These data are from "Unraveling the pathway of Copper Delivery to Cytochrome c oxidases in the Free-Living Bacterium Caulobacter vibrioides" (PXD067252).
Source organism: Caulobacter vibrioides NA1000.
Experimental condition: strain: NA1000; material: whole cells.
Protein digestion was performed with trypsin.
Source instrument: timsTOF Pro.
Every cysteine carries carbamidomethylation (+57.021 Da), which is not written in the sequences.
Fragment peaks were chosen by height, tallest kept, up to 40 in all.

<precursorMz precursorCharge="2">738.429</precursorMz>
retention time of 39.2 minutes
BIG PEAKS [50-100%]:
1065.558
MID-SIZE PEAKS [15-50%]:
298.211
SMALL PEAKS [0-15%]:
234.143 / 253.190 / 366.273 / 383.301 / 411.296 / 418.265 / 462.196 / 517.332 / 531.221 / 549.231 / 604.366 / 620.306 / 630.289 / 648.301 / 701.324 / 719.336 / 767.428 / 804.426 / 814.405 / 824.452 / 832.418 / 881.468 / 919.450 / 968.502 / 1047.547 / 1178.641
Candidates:
- IALIPSGGYSVAISK [0.99]
Chemical formula: C68H114N16O20; Theoretical neutral mass: 1474.8395 Da; Bonds covered: 10 of 14; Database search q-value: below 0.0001; Protein's organism: Caulobacter vibrioides; Observed mass: 1474.843 Da
Ion assignments:
  234.143 y2
  298.211 b3
  383.301 a4
  411.296 b4
  418.265 y4
  462.196 int(PSGGY)
  517.332 y5
  549.231 int(PSGGYS)
  604.366 y6
  767.428 y7
  824.452 y8
  881.468 y9
  968.502 y10
  1047.547 y11-H2O
  1065.558 y11
  1178.641 y12